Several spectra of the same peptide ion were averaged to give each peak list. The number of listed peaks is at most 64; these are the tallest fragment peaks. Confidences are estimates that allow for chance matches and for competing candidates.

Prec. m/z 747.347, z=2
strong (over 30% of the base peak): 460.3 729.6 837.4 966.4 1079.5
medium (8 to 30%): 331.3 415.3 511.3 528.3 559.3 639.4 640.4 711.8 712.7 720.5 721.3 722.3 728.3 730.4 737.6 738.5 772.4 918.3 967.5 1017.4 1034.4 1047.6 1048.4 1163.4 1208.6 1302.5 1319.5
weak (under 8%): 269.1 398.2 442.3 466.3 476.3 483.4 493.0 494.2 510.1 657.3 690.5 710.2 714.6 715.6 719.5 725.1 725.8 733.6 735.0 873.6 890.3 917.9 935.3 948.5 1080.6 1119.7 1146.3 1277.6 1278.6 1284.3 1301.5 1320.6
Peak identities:
- 331.3: y3 +GVR
- 460.3: y4 +E
- 559.3: y5 +V
- 722.3: y6 +Y
- 837.4: y7 +D
- 966.4: y8 +E
- 1079.5: y9 +I
- 1208.6: y10 +E
- 690.5: y12^2 +GN
- 415.3: b4
- 528.3: b5 +I
- 657.3: b6 +E
- 772.4: b7 +D
- 935.3: b8 +Y
- 1034.4: b9 +V
- 1163.4: b10 +E
- 1319.5: b12 +GV
- 442.3: y4-18
- 948.5: y8-18
- 269.1: b3-17
- 398.2: b4-17
- 510.1: b5-18
- 511.3: b5-17
- 639.4: b6-18
- 918.3: b8-17
- 1017.4: b9-17
- 1146.3: b10-17
- 1301.5: b12-18
- 1302.5: b12-17
- 967.5: y8 13C
- 1080.6: y9 13C
- 1320.6: b12 13C
Proposed sequence: NGNEIEDYVEGVR - 99%
Explained intensity: 64% | Backbone bonds with an ion: 10 of 12

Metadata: The specimen is from Schizosaccharomyces pombe. Spectra were acquired by CID fragmentation. Fragment masses are of low resolution, good to about 0.5 m/z.